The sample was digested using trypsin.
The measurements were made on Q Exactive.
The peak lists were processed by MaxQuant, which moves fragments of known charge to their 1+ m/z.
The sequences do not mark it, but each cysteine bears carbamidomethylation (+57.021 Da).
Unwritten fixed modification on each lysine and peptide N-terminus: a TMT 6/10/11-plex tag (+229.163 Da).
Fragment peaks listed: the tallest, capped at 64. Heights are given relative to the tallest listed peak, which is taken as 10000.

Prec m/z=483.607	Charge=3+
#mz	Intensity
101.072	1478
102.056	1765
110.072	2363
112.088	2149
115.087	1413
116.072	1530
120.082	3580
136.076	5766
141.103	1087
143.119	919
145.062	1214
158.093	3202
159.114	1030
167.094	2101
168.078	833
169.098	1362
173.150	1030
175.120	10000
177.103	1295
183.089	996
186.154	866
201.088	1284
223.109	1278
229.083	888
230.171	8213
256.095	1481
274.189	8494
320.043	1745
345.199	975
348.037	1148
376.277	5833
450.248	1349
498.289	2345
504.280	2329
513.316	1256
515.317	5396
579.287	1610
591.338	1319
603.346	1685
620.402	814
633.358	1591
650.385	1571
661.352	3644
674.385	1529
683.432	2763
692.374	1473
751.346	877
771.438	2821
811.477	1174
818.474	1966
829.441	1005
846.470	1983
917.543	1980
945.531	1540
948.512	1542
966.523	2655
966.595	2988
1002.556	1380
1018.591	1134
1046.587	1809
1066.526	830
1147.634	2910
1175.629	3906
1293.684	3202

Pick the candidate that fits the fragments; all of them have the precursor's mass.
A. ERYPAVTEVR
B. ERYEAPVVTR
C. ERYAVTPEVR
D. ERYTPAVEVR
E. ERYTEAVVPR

A fits best. How many b and y ions match? 11 for A, 3 for B, 6 for C, 6 for D and 3 for E.

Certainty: 99%
Assigned peaks: 102.06: E immonium, 112.09: R-NH3 immonium, 136.08: Y immonium, 141.10: PA-CO internal, 158.09: y1-NH3+, 169.10: PA internal, 175.12: y1+, 230.17: tag ion, 274.19: y2+, 498.29: b2-NH3+, 504.28: y4+, 515.32: b2+, 603.35: y5+, 650.39: a3+, 661.35: b3-NH3+, 674.39: y6+, 771.44: y7+, 818.47: a5+, 829.44: b5-NH3+, 846.47: b5+, 917.54: a6+, 945.53: b6+, 1018.59: a7+, 1046.59: b7+, 1147.63: a8+, 1175.63: b8+